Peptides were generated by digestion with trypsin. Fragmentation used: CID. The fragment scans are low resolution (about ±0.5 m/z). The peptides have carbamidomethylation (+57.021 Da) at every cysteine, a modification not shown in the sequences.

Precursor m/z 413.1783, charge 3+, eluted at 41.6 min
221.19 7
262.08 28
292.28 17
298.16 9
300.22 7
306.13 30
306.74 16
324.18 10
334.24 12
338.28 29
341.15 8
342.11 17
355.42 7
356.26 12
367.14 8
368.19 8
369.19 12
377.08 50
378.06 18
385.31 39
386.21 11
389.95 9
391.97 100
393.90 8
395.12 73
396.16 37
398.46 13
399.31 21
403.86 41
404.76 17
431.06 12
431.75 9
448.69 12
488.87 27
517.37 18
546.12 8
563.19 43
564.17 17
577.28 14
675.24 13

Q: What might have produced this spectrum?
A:
  GFHWM(ox)WDSR - high, 99%

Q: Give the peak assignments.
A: 377.08 -> y3+, 563.19 -> y4+, 338.28 -> b5++, 262.08 -> y2+, 488.87 -> b7++, 517.37 -> y7++, 378.06 -> y3+ M+1, 564.17 -> y4+ M+1, 342.11 -> b3+, 675.24 -> b5+, 431.06 -> b6++, 448.69 -> y6++, 546.12 -> y4-NH3+